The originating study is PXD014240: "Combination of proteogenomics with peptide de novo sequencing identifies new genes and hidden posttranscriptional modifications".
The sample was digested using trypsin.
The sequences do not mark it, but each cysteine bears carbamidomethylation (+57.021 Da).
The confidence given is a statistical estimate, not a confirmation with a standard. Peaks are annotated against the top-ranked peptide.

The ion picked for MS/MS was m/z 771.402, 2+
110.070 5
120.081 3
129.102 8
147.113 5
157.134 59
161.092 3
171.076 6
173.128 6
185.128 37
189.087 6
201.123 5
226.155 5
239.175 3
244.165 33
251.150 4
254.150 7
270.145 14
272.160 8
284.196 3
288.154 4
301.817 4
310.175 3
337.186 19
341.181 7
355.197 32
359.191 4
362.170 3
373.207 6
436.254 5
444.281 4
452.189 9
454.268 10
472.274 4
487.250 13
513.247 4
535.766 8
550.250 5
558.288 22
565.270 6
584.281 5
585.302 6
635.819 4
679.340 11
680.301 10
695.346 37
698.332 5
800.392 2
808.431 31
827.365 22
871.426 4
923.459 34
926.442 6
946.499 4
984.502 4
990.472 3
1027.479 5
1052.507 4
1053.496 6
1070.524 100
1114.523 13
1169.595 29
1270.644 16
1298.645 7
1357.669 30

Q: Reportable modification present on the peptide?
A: None.

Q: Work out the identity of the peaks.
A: y1+ (147.113), y2+ (244.165), y4+ (487.250), y5+ (558.288), y6+ (695.346), y7+ (808.431), y8+ (923.459), y9+ (1070.524), y9++ (535.766), y11+ (1270.644), y11++ (635.819), y12+ (1357.669), y12++ (679.340), b2+ (185.128), b3+ (272.160), b4+ (373.207), b5+ (472.274), b11+ (1169.595), b11++ (585.302), b12+ (1298.645), y1-H2O+ (129.102), y2-H2O+ (226.155), y9-H2O+ (1052.507), y9-NH3+ (1053.496), b3-H2O+ (254.150), b4-H2O+ (355.197), b5-H2O+ (454.268), a2+ (157.134), a5+ (444.281), internal ST-CO (161.092), internal ST-H2O (171.076), internal IS-CO (173.128), internal ST (189.087), internal IS (201.123), internal IH (251.150), internal STV-H2O (270.145), internal STV (288.154), internal VFD (362.170), internal HANE (452.189), internal FDIH (513.247), immonium H (110.070), immonium F (120.081)

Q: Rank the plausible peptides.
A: AISTVFDIHANEPK - 0.99

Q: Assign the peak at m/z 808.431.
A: The peak at m/z 808.431 belongs to y7+, i.e. the last 7 residues (IHANEPK), charge 1+.

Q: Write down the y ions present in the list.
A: y1, y2, y4, y5, y6, y7, y8, y9, y11 and y12.

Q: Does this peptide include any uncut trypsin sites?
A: Count: 0.

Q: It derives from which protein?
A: RNA helicase (SMACR_06726, A0A8S8ZT59), residues 239 to 252.